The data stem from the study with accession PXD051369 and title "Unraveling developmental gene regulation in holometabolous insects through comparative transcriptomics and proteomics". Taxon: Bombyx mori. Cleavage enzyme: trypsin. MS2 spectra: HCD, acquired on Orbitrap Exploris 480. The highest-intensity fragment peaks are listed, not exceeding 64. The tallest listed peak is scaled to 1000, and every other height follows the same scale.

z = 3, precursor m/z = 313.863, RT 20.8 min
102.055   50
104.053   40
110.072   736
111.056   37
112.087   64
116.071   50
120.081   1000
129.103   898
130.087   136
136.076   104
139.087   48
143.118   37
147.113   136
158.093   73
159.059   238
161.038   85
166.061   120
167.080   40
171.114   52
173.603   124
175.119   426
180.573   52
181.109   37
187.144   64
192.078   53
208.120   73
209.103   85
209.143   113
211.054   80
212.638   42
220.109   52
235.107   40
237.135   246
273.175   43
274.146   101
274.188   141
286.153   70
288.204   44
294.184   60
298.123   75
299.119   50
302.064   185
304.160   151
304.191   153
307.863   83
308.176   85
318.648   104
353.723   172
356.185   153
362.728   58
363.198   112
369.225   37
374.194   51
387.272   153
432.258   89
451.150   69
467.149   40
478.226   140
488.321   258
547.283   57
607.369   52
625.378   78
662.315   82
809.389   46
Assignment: SKVHTLVR [near certain, 99%]
Chemical formula: C41H74N14O11; Monoisotopic mass: 938.5661 Da; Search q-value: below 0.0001; Neutral mass: 938.567 Da
Peak labels: 110.072 -> imm H, 112.087 -> imm R-NH3, 158.093 -> y1-NH3+, 175.119 -> y1+, 274.188 -> y2+, 304.191 -> y5-H2O++, 307.863 -> parent-H2O+++, 353.723 -> y6-H2O++, 362.728 -> y6++, 387.272 -> y3+, 488.321 -> y4+, 607.369 -> y5-H2O+, 625.378 -> y5+